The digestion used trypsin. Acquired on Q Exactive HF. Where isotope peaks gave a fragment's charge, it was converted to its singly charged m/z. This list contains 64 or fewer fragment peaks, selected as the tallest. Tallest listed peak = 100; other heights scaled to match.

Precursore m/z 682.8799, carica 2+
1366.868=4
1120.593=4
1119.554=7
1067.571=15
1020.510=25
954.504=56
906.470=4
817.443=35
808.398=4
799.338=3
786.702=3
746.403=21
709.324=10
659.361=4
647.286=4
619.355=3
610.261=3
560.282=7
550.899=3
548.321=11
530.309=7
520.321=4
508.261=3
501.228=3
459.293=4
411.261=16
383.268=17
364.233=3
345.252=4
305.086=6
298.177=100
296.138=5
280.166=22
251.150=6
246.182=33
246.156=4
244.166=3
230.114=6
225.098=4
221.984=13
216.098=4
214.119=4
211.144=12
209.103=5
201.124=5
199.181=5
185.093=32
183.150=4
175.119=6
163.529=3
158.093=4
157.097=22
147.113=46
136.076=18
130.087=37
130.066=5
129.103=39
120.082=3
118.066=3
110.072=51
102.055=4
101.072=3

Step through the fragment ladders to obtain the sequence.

The neutral mass of the precursor (m/z 682.8799, 2+) is 1363.745 Da.

With water plus a proton (19.018) as the starting point, the y ladder from the C-terminus reads:
y1 147.113: +128.095 = K
y2 246.182: +99.069 = V
y3 345.252: +99.070 = V
y4 459.293: +114.041 = N
y? 746.403: +287.110 = a gap (could be T + W, in either order)
y? 817.443: +71.040 = A
y? 954.504: +137.061 = H
Difference between MH+ and the last y ion: 410.25 = an unresolved gap

Series: b; read from: N-terminus; start: a proton (1.007):
b2 185.093: +184.086 = a gap (could be P + S, in either order)
b3 298.177: +113.084 = L/I
b4 411.261: +113.084 = L/I
b5 548.321: +137.060 = H
b6 619.355: +71.034 = A
b? 906.470: +287.115 = a gap (could be T + W, in either order)
b? 1020.510: +114.040 = N
Delta mass, final b ion to full peptide (MH+ minus water): 326.23 = an unresolved gap

What the steps support is {184.086}LLHA{287.115}NVVK; they leave the rest open. I and L are not distinguished.

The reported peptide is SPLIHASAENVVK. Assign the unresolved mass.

184.086 Da is SP, whose residues add up to 184.085.
287.115 Da is SAE, whose residues add up to 287.112.
Peptide mass: 1363.746 Da (calculated).

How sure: firm, 99%
Fragment matches: y(1) 147.113, y(2) 246.182, y(3) 345.252, y(4) 459.293, y(7) 746.403, y(8) 817.443, y(9) 954.504, b(2) 185.093, b(3) 298.177, b(4) 411.261, b(5) 548.321, b(6) 619.355, b(9) 906.470, b(10) 1020.510, y(1)-H2O 129.103, y(1)-NH3 130.087, b(3)-H2O 280.166, b(5)-H2O 530.309, a(2) 157.097, a(4) 383.268, a(5) 520.321, int(PL-CO) 183.150, int(HA) 209.103, int(PL) 211.144, int(NV) 214.119, int(ASA) 230.114, int(IH) 251.150, int(HAS) 296.138, int(LIH) 364.233, imm(E) 102.055, imm(H) 110.072